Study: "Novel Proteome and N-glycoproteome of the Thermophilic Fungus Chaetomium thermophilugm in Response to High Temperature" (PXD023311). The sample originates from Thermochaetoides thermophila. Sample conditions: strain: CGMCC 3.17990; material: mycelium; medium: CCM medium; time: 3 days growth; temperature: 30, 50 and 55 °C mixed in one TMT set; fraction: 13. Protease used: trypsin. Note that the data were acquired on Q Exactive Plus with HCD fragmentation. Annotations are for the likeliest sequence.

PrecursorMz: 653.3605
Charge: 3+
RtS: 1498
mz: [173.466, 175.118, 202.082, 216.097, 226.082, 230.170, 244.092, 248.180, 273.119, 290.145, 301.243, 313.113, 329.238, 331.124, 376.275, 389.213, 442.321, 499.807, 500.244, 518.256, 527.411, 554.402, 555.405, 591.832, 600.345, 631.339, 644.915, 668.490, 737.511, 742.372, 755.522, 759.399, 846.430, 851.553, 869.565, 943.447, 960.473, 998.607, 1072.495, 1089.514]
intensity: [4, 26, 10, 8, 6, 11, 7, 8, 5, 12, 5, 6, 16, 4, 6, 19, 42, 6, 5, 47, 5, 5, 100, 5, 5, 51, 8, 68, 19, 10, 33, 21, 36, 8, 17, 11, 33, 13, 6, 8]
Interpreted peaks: 175.118 is y1, 290.145 is y2, 389.213 is y3, 518.256 is y4, 631.339 is y5, 759.399 is y6, 846.430 is y7, 960.473 is y8, 1089.514 is y9, 329.238 is b1, 442.321 is b2, 555.405 is b3, 668.490 is b4, 755.522 is b5, 869.565 is b6, 998.607 is b7, 273.119 is y2-NH3, 500.244 is y4-H2O, 742.372 is y6-NH3, 943.447 is y8-NH3, 1072.495 is y9-NH3, 737.511 is b5-H2O, 851.553 is b6-H2O, 301.243 is a1, 527.411 is a3, 202.082 is SN internal, 216.097 is SQ internal, 226.082 is NE-H2O internal, 244.092 is NE internal, 313.113 is SNE-H2O internal, 331.124 is SNE internal, 230.170 is whole tag
Rank 1: (+229.16)-VILLSNENSQIEVDR [0.99]
Mods: a TMT 6/10/11-plex tag on the N-terminus
Share of listed intensity explained: 93%
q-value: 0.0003
Source protein: E3 ubiquitin ligase complex SCF subunit (CTHT_0027110, G0S6W5)
Position in protein: 9-23
Species: Chaetomium thermophilum
Residues the ladder does not order: none